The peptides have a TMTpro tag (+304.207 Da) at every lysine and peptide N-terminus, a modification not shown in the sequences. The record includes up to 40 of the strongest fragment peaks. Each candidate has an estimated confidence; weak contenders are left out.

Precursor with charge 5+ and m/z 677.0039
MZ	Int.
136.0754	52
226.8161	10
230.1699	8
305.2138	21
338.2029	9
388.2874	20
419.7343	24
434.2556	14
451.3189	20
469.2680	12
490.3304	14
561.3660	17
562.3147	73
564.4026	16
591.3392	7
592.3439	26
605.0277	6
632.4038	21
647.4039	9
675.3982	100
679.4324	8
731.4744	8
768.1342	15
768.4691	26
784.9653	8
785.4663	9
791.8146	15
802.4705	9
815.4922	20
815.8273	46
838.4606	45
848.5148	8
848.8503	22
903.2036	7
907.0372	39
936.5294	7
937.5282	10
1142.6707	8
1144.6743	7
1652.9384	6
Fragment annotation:
451.3189: y1
564.4026: y2
679.4324: y3
936.5294: y5
907.0372: y10²⁺
605.0277: y10³⁺
768.1342: y12³⁺
791.8146: y13³⁺
815.4922: y14³⁺
848.5148: y15³⁺
434.2556: b1
562.3147: b2
675.3982: b3
838.4606: b4
937.5282: b5
784.9653: b9²⁺
815.8273: b14³⁺
647.4039: a3
490.3304: int(GK)
561.3660: int(KQ)
632.4038: int(AAGK)
136.0754: imm. Y
305.2138: cleaved tag
768.4691: y12³⁺+i
785.4663: b9²⁺+i
848.8503: y15³⁺+i
Top hit: EQIYVAAGKPLSFKQEDIK
Conf.: 0.99
Modified residues: only the fixed ones | Molecular formula: C131[13C]28H258N28[15N]8O42 | Matched intensity: 80% | Cleavages seen: 12 of 18 | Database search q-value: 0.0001 | Protein's organism: Bdellovibrio bacteriovorus | Neutral mass: 3379.983 Da | Order not fixed by the main ion series: G8-K9, P10-K14, Q15-E16

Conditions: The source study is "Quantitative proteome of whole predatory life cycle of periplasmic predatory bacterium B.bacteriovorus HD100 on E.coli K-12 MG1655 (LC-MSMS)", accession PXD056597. The material is from Bdellovibrio bacteriovorus HD100. Experimental condition: strain: HD100 and K-12 MG1655; material: cell pellet; genotype: wild type; medium: Ca/HEPES buffer. The peptides come from proteins digested with trypsin. Spectra from Orbitrap Fusion Lumos.